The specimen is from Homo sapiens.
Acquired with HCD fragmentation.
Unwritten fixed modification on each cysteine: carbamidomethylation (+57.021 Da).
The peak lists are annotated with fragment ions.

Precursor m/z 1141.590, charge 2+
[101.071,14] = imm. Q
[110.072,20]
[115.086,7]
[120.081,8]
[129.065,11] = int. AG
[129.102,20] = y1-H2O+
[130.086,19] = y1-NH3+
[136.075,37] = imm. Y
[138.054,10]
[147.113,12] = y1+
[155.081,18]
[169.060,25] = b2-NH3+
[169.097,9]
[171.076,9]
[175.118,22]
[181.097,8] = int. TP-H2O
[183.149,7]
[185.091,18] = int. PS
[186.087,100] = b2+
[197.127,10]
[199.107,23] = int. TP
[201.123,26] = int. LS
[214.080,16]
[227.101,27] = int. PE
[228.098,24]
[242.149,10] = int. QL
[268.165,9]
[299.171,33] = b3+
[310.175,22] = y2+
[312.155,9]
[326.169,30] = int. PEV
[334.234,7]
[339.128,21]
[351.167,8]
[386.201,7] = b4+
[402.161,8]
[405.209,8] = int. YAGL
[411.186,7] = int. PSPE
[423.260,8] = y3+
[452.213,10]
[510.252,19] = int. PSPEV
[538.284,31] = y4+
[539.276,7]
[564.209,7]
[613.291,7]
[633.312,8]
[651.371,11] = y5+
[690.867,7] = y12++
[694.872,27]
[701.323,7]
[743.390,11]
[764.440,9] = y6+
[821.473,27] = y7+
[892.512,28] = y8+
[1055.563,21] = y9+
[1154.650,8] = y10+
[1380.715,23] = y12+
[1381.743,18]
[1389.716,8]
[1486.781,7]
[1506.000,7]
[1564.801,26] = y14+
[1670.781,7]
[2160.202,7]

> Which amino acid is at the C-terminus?
Lysine [K].

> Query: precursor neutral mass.
The neutral mass is 2281.165 Da, from (m/z − 1.00728) × 2.

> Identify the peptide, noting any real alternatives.
GQLSSGSTPSPEVYAGLIDLYK (90%)